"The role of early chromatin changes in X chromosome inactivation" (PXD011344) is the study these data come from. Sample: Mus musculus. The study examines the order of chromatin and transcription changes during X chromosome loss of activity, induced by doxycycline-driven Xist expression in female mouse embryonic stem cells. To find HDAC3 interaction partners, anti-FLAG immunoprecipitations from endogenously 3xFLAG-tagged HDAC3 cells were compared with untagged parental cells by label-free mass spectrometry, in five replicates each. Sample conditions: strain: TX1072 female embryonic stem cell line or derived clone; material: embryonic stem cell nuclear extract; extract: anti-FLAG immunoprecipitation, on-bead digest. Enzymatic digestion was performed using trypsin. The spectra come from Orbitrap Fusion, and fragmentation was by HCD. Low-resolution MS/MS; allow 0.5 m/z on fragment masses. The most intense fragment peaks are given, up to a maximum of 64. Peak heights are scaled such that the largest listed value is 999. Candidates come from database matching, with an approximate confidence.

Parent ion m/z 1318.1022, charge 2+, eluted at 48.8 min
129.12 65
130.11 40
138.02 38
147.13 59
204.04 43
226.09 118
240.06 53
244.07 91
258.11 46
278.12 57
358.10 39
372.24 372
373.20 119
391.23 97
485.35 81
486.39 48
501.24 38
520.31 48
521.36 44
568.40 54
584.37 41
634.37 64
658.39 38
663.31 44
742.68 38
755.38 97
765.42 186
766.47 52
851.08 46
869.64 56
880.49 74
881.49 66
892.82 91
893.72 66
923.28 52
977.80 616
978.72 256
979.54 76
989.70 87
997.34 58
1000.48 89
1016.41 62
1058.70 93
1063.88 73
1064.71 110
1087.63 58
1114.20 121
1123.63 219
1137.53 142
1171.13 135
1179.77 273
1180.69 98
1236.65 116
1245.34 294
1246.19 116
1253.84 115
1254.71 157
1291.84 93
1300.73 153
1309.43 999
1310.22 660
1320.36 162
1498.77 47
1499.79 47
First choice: EKNEIQNRLEEDQEDMNELMK [very high, 99%]
Formula: C106H175N31O43S2; Bonds covered: 13 of 20; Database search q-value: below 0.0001; From protein: Unconventional myosin-XVIIIa (Myo18a, Q9JMH9); Stretches of unproven order: I5-E10, E11-D12, Q13-E14
What each peak is: 1309.43: precursor-H2O++, 372.24: b3+, 1179.77: b19++, 765.42: y6+, 1254.71: b10+, 1137.53: y9+, 1114.20: b18-H2O++, 373.20: b3+ 13C, 1236.65: b10-H2O+, 1253.84: y20++, 391.23: y3+, 1058.70: b17++, 880.49: y7+, 129.12: y1-H2O+, 634.37: y5+, 147.13: y1+, 278.12: y2+, 240.06: b2-H2O+, 766.47: y6+ 13C, 520.31: y4+, 1499.79: b12+ 13C, 1498.77: b12+, 258.11: b2+, 501.24: b4+